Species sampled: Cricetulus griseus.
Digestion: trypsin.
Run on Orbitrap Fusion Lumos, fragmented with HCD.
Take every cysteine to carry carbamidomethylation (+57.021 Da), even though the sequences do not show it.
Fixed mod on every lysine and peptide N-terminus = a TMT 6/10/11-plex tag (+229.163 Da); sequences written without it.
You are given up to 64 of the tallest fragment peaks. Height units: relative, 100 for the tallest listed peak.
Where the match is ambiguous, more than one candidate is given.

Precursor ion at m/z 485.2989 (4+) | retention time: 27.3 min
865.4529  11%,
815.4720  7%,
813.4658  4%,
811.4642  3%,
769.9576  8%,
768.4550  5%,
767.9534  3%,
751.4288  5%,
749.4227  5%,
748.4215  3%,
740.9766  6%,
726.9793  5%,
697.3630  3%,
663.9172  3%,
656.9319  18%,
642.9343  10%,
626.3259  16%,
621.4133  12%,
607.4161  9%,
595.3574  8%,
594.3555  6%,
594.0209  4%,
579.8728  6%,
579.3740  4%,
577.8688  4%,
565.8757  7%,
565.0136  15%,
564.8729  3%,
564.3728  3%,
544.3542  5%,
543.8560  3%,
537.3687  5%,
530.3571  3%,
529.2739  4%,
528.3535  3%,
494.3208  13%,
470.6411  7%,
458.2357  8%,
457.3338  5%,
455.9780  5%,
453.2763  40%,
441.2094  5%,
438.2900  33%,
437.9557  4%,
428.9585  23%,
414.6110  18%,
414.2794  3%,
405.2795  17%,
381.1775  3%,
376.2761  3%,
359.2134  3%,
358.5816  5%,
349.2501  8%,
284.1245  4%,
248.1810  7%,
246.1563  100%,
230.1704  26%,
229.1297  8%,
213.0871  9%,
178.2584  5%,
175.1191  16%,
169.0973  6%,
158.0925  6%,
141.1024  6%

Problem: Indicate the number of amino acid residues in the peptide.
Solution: The peptide is 12 residues long.

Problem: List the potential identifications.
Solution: {"EKKPAAPAPDAR": "99%"}

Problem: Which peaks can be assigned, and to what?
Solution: 246.1563 = y2, 438.2900 = b6+++, 230.1704 = tag ion, 414.6110 = b5+++, 656.9319 = b6++, 626.3259 = y6, 175.1191 = y1, 565.0136 = b10+++, 494.3208 = b8+++, 621.4133 = b5++, 865.4529 = y9, 213.0871 = int. PD, 229.1297 = y2-NH3, 458.2357 = y4, 470.6411 = b7+++, 169.0973 = int. PA, 158.0925 = y1-NH3, 141.1024 = int. PA-CO, 740.9766 = b8++, 358.5816 = b3+++, 441.2094 = y4-NH3, 537.3687 = b3++, 284.1245 = int. APD, 529.2739 = y5, 381.1775 = int. PAPD, 697.3630 = y7, 359.2134 = b1

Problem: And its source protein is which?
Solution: Putative small subunit processome component 20 like protein (H671_1g1908, A0A061IKS1), residues 2046 to 2057 (not unique: other genes encoding it, 1).